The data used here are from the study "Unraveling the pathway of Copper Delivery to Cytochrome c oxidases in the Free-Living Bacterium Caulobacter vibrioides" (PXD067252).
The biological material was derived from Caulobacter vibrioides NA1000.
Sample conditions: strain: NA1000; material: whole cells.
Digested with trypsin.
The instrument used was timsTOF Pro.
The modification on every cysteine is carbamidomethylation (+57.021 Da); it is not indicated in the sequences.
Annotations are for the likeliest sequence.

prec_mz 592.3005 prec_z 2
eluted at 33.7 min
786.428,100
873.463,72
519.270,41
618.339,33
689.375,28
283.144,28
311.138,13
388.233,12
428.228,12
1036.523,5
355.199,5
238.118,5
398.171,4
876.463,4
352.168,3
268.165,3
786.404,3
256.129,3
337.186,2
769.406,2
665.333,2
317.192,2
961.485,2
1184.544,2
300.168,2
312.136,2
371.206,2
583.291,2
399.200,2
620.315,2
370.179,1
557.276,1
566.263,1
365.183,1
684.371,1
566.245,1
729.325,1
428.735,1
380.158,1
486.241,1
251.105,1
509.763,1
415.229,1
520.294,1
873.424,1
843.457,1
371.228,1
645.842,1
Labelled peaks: 317.192 -> y3, 388.233 -> y4, 519.270 -> y5, 618.339 -> y6, 689.375 -> y7, 786.428 -> y8, 873.463 -> y9, 1036.523 -> y10, 311.138 -> b2, 398.171 -> b3, 566.263 -> b5, 665.333 -> b6, 300.168 -> y3-NH3, 371.206 -> y4-NH3, 769.406 -> y8-NH3, 428.228 -> y9-H2O++, 509.763 -> y10-H2O++, 380.158 -> b3-H2O, 283.144 -> a2, 370.179 -> a3, 583.291 -> precursor-H2O++, 238.118 -> int SPA-H2O, 251.105 -> int YS, 256.129 -> int SPA, 268.165 -> int PAV, 355.199 -> int SPAV
Top hit: FYSPAVMAAAR [99%]
Elemental formula: C54H82N14O14S | Calculated monoisotopic mass: 1182.5856 Da | Intensity explained: 91% | Backbone bonds with an ion: 8 of 10 | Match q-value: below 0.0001 | Protein match: Copper resistance protein B (CCNA_01016, A0A0H3C699) | Residues: 88-98 | Precursor neutral mass: 1182.586 Da | Residues whose order the peaks leave open: A9-R11